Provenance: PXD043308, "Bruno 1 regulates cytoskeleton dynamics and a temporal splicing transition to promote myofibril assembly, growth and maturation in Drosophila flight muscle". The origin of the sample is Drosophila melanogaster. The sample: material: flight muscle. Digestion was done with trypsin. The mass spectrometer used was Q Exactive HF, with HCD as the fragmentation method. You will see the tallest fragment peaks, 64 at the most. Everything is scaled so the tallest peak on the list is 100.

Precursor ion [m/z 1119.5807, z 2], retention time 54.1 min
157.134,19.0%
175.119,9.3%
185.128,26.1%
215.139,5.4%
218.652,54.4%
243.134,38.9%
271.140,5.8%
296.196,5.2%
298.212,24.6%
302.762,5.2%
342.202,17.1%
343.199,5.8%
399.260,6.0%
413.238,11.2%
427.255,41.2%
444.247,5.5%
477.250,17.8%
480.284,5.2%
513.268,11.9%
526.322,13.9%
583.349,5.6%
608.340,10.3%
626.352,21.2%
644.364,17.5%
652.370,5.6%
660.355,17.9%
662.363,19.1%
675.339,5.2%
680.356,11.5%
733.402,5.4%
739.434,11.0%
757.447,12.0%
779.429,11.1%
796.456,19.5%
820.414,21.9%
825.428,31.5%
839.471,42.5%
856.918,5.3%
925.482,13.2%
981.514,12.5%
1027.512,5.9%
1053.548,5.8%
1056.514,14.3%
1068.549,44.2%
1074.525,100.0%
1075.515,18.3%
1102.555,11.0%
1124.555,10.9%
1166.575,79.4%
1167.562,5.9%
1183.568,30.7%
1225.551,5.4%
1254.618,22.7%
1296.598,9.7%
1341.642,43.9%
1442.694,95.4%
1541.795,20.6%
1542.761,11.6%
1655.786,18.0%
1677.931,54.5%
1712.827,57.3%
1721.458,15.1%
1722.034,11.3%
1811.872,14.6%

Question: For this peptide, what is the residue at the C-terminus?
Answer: K (lysine).

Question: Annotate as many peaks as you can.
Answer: y4 = 477.250, y5 = 662.363, y6 = 825.428, y8 = 981.514, y9 = 1068.549, y10 = 1183.568, y11 = 1254.618, y12 = 1341.642, y13 = 1442.694, y15 = 1655.786, y16 = 1712.827, y16 2+ = 856.918, y19 2+ = 1027.512, b2 = 185.128, b3 = 298.212, b4 = 427.255, b5 = 526.322, b6 = 583.349, b8 = 796.456, b7-NH3 = 680.356, b8-NH3 = 779.429, a2 = 157.134, a4 = 399.260, int LE-CO = 215.139, int LE = 243.134, int VGN = 271.140, int LEV = 342.202

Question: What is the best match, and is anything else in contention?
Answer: AILEVGNVTSADSGVYK[+57.0215]C[+57.0215]VAK
Estimated confidence: 0.90